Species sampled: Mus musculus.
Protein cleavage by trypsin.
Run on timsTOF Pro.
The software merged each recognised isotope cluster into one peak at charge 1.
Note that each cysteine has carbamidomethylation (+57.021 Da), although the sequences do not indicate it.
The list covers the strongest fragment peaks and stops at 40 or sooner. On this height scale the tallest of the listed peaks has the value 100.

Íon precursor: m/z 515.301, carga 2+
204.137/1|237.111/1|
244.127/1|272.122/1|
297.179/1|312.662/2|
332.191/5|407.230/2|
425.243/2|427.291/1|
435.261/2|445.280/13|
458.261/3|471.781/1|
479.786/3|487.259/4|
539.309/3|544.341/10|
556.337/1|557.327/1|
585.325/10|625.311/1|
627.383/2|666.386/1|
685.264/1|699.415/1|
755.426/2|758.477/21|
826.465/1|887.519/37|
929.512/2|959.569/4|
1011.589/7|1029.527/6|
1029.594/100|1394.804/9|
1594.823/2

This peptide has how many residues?
The peptide has 10 residues.

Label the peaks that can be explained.
y2 at 204.137, y4 at 332.191, y5 at 445.280, y6 at 544.341, y7 at 758.477, y8 at 887.519, y9^2 at 479.786, b3 at 272.122, b5 at 585.325, b7 at 755.426, b8 at 826.465, y8-18^2 at 435.261, a3 at 244.127, a5 at 557.327, precursor at 1029.594, internal K(hib)VI at 427.291, internal EK(hib)VI at 556.337

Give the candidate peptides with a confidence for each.
AAEK(hib)VIGAGK
Confidence: 90%
Not ruled out: none close

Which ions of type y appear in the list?
y2, y4, y5, y6, y7, y8 and y9.

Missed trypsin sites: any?
No missed sites.